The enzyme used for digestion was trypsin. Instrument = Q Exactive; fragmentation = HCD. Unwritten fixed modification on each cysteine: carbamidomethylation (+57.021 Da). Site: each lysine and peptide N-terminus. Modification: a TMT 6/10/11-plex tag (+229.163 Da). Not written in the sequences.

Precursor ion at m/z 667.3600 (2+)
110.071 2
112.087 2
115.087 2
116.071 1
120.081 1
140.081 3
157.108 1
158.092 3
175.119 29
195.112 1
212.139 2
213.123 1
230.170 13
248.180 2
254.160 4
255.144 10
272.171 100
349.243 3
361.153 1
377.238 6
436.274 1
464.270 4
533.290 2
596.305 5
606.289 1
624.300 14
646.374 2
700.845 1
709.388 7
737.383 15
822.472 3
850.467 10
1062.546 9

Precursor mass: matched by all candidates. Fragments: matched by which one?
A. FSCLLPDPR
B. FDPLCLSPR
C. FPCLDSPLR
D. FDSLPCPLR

FSCLLPDPR, labeled A. Counting the matched b and y ions gives 8 for A, 4 for B, 2 for C and 2 for D.

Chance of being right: 0.99
Assigned peaks: 272.171: y2, 175.119: y1, 737.383: b4, 624.300: b3, 230.170: tag ion, 255.144: y2-NH3, 850.467: b5, 1062.546: b7, 709.388: a4, 377.238: b1, 596.305: a3, 254.160: y2-H2O, 464.270: b2, 349.243: a1, 822.472: a5, 158.092: y1-NH3, 112.087: immonium R-NH3, 361.153: int(SCL), 157.108: y1-H2O, 436.274: a2, 606.289: b3-H2O, 120.081: immonium F